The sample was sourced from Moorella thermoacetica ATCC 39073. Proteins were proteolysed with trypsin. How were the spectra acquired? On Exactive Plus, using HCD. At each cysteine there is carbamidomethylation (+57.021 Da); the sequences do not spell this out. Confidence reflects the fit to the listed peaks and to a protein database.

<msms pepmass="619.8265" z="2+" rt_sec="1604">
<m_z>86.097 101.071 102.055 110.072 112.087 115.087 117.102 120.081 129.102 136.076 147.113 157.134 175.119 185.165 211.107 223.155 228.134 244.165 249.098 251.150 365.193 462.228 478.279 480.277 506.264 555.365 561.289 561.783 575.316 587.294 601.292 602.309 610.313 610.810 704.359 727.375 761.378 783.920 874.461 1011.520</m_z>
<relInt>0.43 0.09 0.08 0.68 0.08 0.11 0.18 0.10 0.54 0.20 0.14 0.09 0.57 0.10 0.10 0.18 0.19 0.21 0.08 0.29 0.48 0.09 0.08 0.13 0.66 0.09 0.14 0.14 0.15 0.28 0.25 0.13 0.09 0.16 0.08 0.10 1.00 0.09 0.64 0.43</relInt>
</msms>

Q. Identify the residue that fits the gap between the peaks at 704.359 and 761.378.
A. A residue mass of 57.021, that of glycine (G), matches the observed gap of 57.019.

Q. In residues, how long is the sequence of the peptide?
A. Its length is 11 residues.

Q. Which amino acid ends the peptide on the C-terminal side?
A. R (arginine).

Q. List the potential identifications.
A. VQHLGELSAER [confident]

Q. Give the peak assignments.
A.
175.119,y1
462.228,y4
575.316,y5
704.359,y6
761.378,y7
874.461,y8
1011.520,y9
506.264,y9(2+)
228.134,b2
365.193,b3
478.279,b4
561.289,y10-18(2+)
561.783,y10-17(2+)
211.107,b2-17
223.155,int HL-28
251.150,int HL
86.097,immonium L/I
101.071,immonium Q
102.055,immonium E
110.072,immonium H
112.087,immonium R-17

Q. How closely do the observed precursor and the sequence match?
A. Error in ppm: -2.5 (calculated m/z 619.8280).

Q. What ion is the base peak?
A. m/z 761.378 is labelled y7, which refers to the last 7 residues (GELSAER), charge 1+.